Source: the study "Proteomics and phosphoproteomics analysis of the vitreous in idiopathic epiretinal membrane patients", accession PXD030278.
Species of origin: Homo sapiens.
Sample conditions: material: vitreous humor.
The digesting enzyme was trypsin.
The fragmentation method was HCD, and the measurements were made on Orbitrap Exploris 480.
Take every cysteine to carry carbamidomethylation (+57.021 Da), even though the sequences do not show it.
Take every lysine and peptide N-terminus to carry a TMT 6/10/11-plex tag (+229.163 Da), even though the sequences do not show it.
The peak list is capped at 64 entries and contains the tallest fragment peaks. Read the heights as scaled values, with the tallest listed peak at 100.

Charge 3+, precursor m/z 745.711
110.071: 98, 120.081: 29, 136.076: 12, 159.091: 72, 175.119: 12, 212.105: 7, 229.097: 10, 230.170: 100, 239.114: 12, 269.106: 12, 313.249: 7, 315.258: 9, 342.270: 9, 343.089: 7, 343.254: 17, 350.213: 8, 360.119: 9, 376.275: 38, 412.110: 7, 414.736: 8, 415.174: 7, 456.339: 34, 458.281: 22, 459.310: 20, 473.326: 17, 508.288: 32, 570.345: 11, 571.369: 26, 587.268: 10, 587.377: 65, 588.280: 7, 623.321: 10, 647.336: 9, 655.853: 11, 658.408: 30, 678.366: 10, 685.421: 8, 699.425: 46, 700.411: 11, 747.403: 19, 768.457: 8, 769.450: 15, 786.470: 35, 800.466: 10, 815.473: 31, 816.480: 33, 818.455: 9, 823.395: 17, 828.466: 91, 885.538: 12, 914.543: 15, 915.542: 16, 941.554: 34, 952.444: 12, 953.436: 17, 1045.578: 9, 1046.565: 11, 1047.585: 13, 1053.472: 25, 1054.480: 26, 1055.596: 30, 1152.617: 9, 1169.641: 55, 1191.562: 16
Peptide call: IIMPMVMHTEAEDVSFR (99%)
Bonds covered: 12 of 16
Stretches of unproven order: P4-M5, A11-E12, V14-F16
Fragment ions: {"230.17": "tag ion", "110.07": "Imm-H", "587.38": "b(3)", "456.34": "b(2)", "816.48": "b(5) isotope", "508.29": "y(4)", "815.47": "b(5)", "120.08": "Imm-F", "1054.48": "y(9) isotope", "1053.47": "y(9)", "343.25": "b(1)", "823.40": "y(7)", "915.54": "b(6) isotope", "914.54": "b(6)", "175.12": "y(1)", "952.44": "y(8)", "587.27": "y(10)-NH3++", "623.32": "y(5)", "1045.58": "b(7)", "315.26": "a(1)"}